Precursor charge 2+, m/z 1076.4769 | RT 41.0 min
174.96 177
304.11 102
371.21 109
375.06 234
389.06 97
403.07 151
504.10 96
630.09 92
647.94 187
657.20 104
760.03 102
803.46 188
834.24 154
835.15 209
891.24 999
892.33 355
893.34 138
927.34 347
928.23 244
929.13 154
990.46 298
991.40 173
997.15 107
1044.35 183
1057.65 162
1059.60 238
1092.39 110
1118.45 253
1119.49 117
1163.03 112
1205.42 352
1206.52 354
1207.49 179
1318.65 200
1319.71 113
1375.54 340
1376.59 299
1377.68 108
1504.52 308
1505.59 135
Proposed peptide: MQDSGEEGLSQVGSNETVER
Chance of being right: 0.99
PTMs: none | Formula: C84H138N26O38S | Calculated monoisotopic mass: 2150.9386 Da | Mass error: +0.3 ppm | Intensity explained: 62% | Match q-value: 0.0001 | Residues the ladder does not order: M1-D3, S4-E6, G13-E16
Annotated peaks: 174.96: y1+, 304.11: y2+, 375.06: b3+, 403.07: y3+, 504.10: y4+, 630.09: b6-H2O+, 647.94: b6+, 760.03: b7-NH3+, 834.24: y7+ or b8+, 891.24: y8+, 892.33: y8+ M+1, 990.46: y9+, 991.40: y9+ M+1, 1118.45: y10+, 1119.49: y10+ M+1, 1205.42: y11+, 1318.65: y12+, 1319.71: y12+ M+1, 1375.54: y13+, 1376.59: y13+ M+1, 1504.52: y14+, 1505.59: y14+ M+1

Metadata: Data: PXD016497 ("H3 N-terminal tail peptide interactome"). Derived from Xenopus laevis. Recorded for this sample: material: egg extract; extract: biotinylated H3.3 N-terminal tail peptide pull-down, streptavidin beads. Peptides were produced with trypsin as the protease. Spectra were recorded on Orbitrap Fusion using HCD fragmentation. Low-resolution MS/MS; allow 0.5 m/z on fragment masses.